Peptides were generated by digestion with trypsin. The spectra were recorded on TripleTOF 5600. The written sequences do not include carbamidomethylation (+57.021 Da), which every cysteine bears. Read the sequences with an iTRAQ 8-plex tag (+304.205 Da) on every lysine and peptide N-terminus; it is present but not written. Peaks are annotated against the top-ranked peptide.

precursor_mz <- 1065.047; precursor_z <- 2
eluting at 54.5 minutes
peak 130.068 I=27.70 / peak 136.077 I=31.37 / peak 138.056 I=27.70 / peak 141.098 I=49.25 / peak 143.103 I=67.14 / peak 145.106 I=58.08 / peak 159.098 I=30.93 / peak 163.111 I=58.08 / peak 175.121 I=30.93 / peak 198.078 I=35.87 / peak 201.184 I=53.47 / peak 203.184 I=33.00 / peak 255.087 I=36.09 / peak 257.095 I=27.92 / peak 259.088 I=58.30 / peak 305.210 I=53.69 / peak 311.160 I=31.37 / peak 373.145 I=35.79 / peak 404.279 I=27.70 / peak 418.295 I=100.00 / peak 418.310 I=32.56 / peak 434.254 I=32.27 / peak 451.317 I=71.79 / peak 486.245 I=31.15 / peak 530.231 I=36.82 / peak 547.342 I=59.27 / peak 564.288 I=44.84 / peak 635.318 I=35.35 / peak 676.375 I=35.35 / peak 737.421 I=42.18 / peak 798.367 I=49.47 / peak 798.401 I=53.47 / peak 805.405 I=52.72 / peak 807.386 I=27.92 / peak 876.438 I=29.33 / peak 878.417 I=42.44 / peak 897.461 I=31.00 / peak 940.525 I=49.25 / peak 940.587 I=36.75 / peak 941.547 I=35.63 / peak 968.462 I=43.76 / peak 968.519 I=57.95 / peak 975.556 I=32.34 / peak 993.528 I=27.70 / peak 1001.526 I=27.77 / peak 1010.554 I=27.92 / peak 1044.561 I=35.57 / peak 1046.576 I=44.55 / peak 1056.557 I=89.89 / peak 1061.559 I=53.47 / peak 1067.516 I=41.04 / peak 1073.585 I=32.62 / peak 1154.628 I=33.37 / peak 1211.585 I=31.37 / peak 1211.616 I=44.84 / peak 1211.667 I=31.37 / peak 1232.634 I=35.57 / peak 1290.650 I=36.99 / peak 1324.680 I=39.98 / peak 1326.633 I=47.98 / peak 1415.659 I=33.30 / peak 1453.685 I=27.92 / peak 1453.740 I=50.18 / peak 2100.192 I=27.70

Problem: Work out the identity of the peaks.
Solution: {"y1+ +R": 175.121, "y5+": 564.288, "y6+ +A": 635.318, "y7+ +Y": 798.401, "y8+ +V": 897.461, "y12+": 1211.616, "y13+ +L": 1324.680, "y14+ +E": 1453.740, "b1+ +I": 418.295, "b2+ +E": 547.342, "b3+ +E": 676.375, "b7-H2O+": 1044.561, "parent-NH3++": 1056.557, "Y immonium": 136.077, "intact tag": 305.210}

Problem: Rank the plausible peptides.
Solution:
#1 IEEELGSVAVYAGANFR (99%)